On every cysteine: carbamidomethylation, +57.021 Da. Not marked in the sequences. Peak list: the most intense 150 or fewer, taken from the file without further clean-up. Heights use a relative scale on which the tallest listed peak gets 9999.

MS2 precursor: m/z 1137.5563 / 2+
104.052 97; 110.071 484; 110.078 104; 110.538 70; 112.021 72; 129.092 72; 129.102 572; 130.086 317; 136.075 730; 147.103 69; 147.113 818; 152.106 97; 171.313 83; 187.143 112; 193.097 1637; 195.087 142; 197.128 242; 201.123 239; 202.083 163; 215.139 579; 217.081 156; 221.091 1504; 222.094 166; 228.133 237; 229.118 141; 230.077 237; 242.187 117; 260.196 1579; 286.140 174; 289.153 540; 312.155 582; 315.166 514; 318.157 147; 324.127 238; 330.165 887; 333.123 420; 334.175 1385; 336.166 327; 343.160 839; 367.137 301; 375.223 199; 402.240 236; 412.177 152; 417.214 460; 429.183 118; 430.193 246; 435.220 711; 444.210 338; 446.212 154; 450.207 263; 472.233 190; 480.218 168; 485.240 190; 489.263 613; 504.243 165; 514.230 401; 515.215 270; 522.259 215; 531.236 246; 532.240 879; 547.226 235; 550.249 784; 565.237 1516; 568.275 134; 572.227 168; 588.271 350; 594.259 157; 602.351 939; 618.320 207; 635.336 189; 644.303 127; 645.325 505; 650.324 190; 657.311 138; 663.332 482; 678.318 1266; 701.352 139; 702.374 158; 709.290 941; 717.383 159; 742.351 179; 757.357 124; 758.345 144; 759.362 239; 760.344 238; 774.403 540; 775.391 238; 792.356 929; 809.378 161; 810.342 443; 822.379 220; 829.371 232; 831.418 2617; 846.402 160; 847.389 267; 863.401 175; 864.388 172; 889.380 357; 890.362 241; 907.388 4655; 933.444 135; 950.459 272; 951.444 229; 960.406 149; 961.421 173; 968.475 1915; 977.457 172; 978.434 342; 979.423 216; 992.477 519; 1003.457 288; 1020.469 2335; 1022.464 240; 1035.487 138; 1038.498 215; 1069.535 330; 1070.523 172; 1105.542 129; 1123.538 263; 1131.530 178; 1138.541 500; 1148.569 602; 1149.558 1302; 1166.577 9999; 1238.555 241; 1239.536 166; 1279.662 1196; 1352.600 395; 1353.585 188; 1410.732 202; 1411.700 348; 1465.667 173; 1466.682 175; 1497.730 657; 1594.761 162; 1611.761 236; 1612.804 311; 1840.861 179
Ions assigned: y(1) = 147.11, y(2) = 260.20, y(3) = 375.22, y(4) = 489.26, y(5) = 602.35, y(6) = 717.38, y(7) = 774.40, y(8) = 831.42, y(9) = 968.48, y(10) = 1069.54, y(11) = 1166.58, y(12) = 1279.66, y(14) = 1497.73, y(15) = 1611.76, b(2) = 221.09, b(3) = 334.18, b(4) = 435.22, b(5) = 550.25, b(6) = 663.33, b(18)^2 = 950.46, y(1)-H2O = 129.10, y(1)-NH3 = 130.09, y(2)-H2O = 242.19, y(4)-NH3 = 472.23, y(9)-NH3 = 951.44, y(11)-H2O = 1148.57, y(11)-NH3 = 1149.56, y(15)-NH3 = 1594.76, b(4)-H2O = 417.21, b(5)-H2O = 532.24, b(6)-H2O = 645.33, b(7)-H2O = 759.36, b(7)-NH3 = 760.34, b(8)-H2O = 846.40, b(8)-NH3 = 847.39, b(14)-NH3^2 = 742.35, a(2) = 193.10, a(6) = 635.34, internal LT-CO = 187.14, internal HG = 195.09, internal LT-H2O = 197.13, internal DL-CO = 201.12, internal NS = 202.08, internal LT = 215.14, internal TD = 217.08, internal LN = 228.13, internal DL = 229.12, internal ND = 230.08, internal GDI = 286.14, internal LTD-H2O = 312.16, internal LNS = 315.17, internal PTH-H2O = 318.16, internal LTD = 330.17, internal NSM = 333.12, internal PTH = 336.17, internal DLN = 343.16, internal HGGD = 367.14, internal DLNS = 430.19, internal TDLN = 444.21, internal PTHGG = 450.21, internal PTHGGD = 565.24, immonium M = 104.05, immonium H = 110.07, immonium Y = 136.08, b(2) iso1 = 222.09
Peptide candidates:
* GYLTDLNSMIPTHGGDINDIK	0.99
Modifications: none; Formula: C98H156N26O34S; Calculated monoisotopic mass: 2273.0998 Da; Intensity explained: 65%; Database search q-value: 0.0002

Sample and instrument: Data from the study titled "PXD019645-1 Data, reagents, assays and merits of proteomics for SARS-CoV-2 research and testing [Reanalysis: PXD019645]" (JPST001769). The proteins underwent trypsin digestion. Acquisition was done on Orbitrap Fusion Lumos.